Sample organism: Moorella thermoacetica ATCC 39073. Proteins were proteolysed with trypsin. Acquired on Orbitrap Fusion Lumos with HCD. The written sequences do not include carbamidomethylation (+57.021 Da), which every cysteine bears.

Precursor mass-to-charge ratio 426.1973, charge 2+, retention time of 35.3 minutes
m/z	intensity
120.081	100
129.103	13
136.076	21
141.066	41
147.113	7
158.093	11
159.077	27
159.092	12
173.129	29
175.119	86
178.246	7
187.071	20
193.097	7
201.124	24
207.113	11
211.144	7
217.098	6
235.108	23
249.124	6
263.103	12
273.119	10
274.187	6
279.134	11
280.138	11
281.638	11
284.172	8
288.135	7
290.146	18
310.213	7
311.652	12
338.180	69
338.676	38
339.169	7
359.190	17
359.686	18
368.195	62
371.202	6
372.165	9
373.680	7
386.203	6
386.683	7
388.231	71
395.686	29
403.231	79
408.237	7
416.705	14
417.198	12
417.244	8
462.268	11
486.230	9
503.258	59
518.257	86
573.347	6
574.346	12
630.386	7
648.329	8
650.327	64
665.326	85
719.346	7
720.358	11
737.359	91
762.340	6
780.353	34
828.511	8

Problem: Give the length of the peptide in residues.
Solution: 7 residues in total.

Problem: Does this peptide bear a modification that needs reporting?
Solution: None to report.

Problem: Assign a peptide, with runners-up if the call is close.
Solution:
  ADFDIDR, probability 99%

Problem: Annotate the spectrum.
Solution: {"Imm-F": 120.081, "y1-17": 158.093, "a2": 159.077, "y1": 175.119, "b2": 187.071, "y2-17": 273.119, "y2": 290.146, "y3-17": 386.203, "y3": 403.231, "p-18(2+)": 417.198, "y4": 518.257, "y5": 665.326, "y6-18": 762.340, "y6": 780.353}

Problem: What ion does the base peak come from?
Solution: m/z 120.081 corresponds to Imm-F, i.e. the immonium ion of phenylalanine.

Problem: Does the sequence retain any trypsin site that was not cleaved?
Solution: No missed sites.

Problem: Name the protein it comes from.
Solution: Adenylosuccinate lyase (Moth_2052, Q2RGU1), residues 52 to 58 (shared; other genes: 1).